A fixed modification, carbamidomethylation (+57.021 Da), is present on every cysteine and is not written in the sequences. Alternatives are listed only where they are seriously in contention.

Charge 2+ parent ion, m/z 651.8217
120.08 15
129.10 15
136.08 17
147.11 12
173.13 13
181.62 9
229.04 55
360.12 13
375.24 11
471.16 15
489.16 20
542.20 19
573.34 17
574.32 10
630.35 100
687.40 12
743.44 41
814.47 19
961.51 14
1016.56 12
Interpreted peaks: 573.34 = y5; 630.35 = y6 +G; 743.44 = y7 +I; 814.47 = y8 +A; 360.12 = b3 +(pyro)-QM(ox)T; 489.16 = b4 +E; 471.16 = b4-H2O; 542.20 = b5-H2O
Suggested sequence: (pyro)-QM(ox)TEAIGPSTIR
Assignment confidence: 90%
Formula: C54H91N15O20S
Calculated monoisotopic mass: 1301.6286 Da
Precursor mass error: +0.2 ppm
Explained intensity: 56%
Observed mass: 1301.629 Da

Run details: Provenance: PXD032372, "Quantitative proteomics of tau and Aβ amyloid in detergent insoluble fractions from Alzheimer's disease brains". Sample: Homo sapiens. Conditions of this sample: material: frontal cortex; clinical group: Alzheimer's disease. The sample was digested using trypsin. The mass spectrometer used was Orbitrap Eclipse, with HCD as the fragmentation method.